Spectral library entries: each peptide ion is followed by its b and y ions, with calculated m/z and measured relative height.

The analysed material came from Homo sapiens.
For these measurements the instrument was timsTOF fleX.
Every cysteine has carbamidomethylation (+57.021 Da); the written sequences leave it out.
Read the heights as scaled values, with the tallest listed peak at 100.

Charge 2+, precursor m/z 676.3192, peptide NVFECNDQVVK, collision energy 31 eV
473.308 92 y4
490.230 73 b4
650.260 50 b5
702.378 55 y6
862.409 100 y7
879.330 59 b7
991.451 54 y8
1106.457 52 b9
1138.520 80 y9

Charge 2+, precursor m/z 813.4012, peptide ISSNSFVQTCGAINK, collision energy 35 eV
489.230 61 b5
636.299 63 b6
662.329 100 y6
763.377 61 y7
863.426 13 b8
891.435 88 y8
1137.572 12 y10

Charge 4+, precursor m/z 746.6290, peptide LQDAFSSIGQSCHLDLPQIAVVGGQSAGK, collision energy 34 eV
275.171 32 y3
401.725 100 y9(2+)
547.283 28 y6
575.282 35 b5
604.305 67 y7
606.341 63 y13(2+)
662.314 39 b6
703.373 55 y8
749.346 33 b7
802.442 80 y9
873.479 48 y10
886.917 64 b16(2+)
986.563 52 y11
999.473 7 b18(2+)
1091.533 39 b20(2+)

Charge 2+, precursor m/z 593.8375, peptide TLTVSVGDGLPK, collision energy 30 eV
244.166 35 y2
316.187 16 b3
357.250 20 y3
414.271 14 y4
415.255 13 b4
502.287 18 b5
529.298 12 y5
586.320 33 y6
685.388 15 y7
772.420 100 y8
773.404 16 b8
871.488 56 y9
943.509 15 b10
972.536 77 y10
1085.620 15 y11

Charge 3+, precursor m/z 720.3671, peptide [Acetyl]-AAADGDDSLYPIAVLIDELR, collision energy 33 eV
185.092 22 b2
288.203 15 y2
371.156 24 b4
417.246 9 y3
429.258 28 y7(2+)
532.273 32 y4
543.205 26 b6
569.845 38 y10(2+)
645.357 5 y5
651.377 20 y11(2+)
658.232 14 b7
707.919 32 y12(2+)
745.263 30 b8
758.441 100 y6
857.509 22 y7
866.462 41 y15(2+)
928.546 65 y8
1023.523 21 y19(2+)
1138.683 35 y10
1301.746 19 y11

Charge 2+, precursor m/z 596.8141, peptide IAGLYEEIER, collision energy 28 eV
355.234 100 b4
518.297 82 b5
675.331 74 y5
838.394 91 y6
889.467 48 b8
951.478 26 y7
1008.500 93 y8
1018.509 65 b9
1079.537 30 y9